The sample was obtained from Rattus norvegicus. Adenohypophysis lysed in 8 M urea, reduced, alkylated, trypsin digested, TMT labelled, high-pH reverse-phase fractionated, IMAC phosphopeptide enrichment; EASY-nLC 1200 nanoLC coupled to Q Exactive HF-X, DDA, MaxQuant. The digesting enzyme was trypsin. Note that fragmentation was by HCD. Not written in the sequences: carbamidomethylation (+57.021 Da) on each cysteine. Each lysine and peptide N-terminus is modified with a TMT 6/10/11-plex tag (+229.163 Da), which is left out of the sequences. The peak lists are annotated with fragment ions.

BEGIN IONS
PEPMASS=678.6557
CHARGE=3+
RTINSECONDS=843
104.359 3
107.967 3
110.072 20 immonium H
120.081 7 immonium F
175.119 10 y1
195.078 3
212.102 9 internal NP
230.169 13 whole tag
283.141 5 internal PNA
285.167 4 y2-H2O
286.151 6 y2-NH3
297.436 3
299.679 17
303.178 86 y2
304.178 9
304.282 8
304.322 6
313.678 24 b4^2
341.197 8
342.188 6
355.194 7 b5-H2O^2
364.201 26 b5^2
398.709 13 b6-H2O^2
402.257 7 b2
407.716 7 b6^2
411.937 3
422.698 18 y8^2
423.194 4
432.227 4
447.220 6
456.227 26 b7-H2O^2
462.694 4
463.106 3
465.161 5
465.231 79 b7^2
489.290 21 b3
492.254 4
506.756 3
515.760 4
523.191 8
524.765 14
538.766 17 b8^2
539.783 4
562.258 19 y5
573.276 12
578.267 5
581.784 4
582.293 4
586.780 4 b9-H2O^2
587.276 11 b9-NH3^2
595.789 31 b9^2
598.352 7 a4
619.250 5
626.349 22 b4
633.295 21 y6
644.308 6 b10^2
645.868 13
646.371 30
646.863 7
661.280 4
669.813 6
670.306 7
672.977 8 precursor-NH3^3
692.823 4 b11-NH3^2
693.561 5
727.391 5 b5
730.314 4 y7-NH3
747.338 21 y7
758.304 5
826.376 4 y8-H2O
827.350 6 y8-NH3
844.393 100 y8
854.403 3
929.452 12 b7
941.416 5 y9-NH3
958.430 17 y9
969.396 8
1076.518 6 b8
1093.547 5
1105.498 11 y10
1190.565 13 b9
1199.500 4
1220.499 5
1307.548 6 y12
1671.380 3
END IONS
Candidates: {"ATSHTSDFNPNAGSDQR": "99%"}
Molecular formula: C80[13C]4H129N26[15N]O32; Monoisotopic mass: 2032.9401 Da; Precursor mass error: +2.5 ppm; Bond coverage: 13 of 16; Taxon: Rattus norvegicus